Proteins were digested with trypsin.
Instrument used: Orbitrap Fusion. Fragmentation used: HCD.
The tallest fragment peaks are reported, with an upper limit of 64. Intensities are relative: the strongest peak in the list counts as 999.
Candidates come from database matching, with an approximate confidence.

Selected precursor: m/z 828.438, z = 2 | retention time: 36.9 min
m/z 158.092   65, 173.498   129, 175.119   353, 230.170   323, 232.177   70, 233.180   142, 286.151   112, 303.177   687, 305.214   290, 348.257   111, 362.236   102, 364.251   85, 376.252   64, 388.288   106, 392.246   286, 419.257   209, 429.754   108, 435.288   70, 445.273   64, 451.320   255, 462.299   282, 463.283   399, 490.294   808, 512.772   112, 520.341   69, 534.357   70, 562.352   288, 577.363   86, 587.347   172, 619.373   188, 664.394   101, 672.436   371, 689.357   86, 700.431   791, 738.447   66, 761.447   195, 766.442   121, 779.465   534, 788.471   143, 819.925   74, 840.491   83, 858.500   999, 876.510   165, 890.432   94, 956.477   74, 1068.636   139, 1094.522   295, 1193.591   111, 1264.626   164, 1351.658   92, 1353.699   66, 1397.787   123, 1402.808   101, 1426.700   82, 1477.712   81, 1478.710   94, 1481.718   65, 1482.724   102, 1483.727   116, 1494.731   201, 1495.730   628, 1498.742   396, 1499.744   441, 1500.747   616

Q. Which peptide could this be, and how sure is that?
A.
1. [+304.2071]-SAVGFSNGSLEQR 99%

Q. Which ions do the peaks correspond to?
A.
y1-NH3 158.092
y1 175.119
y2-NH3 286.151
y2 303.177
cleaved tag 305.214
a1 364.251
b1 392.246
a2 435.288
b2-H2O 445.273
b2 463.283
a3 534.357
b3 562.352
b4 619.373
y6 689.357
a5 738.447
b5 766.442
precursor-NH3^2+ 819.925
y8 890.432
y10 1094.522
y11 1193.591
y12 1264.626
b11 1353.699